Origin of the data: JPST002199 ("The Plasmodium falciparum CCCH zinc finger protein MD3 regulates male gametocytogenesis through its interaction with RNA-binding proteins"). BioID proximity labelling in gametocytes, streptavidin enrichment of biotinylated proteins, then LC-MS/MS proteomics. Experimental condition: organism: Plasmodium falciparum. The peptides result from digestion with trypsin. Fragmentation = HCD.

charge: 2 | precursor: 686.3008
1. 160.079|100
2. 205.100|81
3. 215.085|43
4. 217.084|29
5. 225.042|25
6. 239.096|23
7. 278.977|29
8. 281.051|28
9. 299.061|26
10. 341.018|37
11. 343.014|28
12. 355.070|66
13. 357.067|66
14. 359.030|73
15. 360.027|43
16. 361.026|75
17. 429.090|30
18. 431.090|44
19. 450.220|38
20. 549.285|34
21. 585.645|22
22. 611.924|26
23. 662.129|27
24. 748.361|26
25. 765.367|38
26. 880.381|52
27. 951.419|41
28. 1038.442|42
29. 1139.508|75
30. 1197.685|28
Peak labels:
* 205.10 = a2
* 1139.51 = y11
* 880.38 = y8
* 215.09 = b2-18
* 1038.44 = y10
* 951.42 = y9
* 765.37 = y7
* 450.22 = y4
* 549.29 = y5
Assignment: MTTSADTDVDTSK
Match confidence: confident
Modified residues: none
Share of listed intensity explained: 34%
Stretches of unproven order: M1-T2, T7-D8, D10-K13